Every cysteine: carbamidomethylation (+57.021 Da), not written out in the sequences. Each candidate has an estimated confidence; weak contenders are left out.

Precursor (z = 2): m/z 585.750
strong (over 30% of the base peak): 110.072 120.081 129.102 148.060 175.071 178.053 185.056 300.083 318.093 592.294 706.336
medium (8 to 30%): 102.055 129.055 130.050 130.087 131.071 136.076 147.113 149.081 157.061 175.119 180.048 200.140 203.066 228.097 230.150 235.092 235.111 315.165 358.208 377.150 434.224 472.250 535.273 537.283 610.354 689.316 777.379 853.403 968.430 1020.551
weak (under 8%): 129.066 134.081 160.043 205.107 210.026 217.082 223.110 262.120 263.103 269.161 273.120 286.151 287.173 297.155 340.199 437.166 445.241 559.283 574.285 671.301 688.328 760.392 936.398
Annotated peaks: y1+ at 148.060, y2+ at 235.092, y4+ at 434.224, y5+ at 535.273, y6+ at 592.294, y7+ at 706.336, y8+ at 853.403, y9+ at 968.430, b2+ at 203.066, b3+ at 318.093, b9+ at 936.398, y1-H2O+ at 130.050, y2-H2O+ at 217.082, y6-H2O+ at 574.285, y7-H2O+ at 688.328, y7-NH3+ at 689.316, b2-H2O+ at 185.056, b3-H2O+ at 300.083, a2+ at 175.071, internal-KA at 200.140, internal-TK at 230.150, internal-FN at 262.120, internal-DF at 263.103, internal-GTK-H2O at 269.161, internal-NGT at 273.120, internal-GTK at 287.173, internal-GTKA at 358.208, E immonium at 102.055, F immonium at 120.081
Plausible peptides:
1) DSDFNGTKASE: 99%
Theoretical neutral mass: 1169.4837 Da
Backbone bonds with an ion: 8 of 10
Neutral mass: 1169.485 Da

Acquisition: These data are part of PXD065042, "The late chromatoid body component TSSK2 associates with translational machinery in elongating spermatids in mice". Species of origin: Mus musculus. Sample details: strain: C57BL/6; material: testis lysate; treatment: anti-TSSK2 immunoprecipitation; extract: co-immunoprecipitation on Protein G beads. Cleavage enzyme: trypsin. Acquired on Q Exactive HF with HCD.